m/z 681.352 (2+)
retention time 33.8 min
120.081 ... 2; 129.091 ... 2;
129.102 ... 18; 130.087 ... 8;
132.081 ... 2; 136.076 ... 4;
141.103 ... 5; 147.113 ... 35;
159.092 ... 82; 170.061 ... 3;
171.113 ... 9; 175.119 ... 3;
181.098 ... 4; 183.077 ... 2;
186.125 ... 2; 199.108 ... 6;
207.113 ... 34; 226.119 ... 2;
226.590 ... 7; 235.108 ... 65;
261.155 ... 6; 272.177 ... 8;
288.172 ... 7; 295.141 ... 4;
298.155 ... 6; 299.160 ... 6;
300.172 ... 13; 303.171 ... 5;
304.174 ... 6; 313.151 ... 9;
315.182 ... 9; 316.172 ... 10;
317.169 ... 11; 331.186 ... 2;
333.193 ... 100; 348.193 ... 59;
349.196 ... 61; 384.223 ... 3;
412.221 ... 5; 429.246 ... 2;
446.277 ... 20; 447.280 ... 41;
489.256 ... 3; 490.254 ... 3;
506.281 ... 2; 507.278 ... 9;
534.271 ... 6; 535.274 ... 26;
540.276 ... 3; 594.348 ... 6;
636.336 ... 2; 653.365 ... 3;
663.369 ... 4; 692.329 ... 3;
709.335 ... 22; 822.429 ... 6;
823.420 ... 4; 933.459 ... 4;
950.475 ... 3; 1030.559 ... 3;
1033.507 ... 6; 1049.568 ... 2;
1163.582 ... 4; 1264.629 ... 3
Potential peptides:
  PTNVQLPGMYNK (firm, 99%)
Modified residues: none
Chemical formula: C60H96N16O18S
Monoisotopic mass: 1360.6809 Da
Share of listed intensity explained: 20%
Bond coverage: 8 of 11
Specificity: one end was not made by the enzyme
Residues the ladder does not order: P7-Y10
Interpreted peaks:
  129.102 y1-H2O
  130.087 y1-NH3
  136.076 Y immonium
  147.113 y1
  171.113 a2
  181.098 b2-H2O
  199.108 b2
  261.155 y2
  295.141 b3-H2O
  313.151 b3
  384.223 a4
  412.221 b4
  540.276 b5
  636.336 b6-NH3
  653.365 b6
  709.335 y6
  822.429 y7
  933.459 y8-NH3
  950.475 y8
  1163.582 y10
  1264.629 y11

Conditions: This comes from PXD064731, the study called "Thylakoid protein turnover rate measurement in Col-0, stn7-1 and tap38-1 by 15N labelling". The sample derives from Arabidopsis thaliana. Thylakoid proteins reduced (TCEP), alkylated (iodoacetamide), trypsin in-solution digest, C18 desalting; nano-LC (Ultimate 3000, PepMap C18) on Orbitrap Exploris 240 with a long acetonitrile gradient; 15N metabolic labelling for turnover. Sample conditions: strain: Col-0; genotype: wild type; treatment: 15N metabolic labelling. For digestion, trypsin was used. Fragment spectra were generated by HCD and measured on Orbitrap Exploris 240.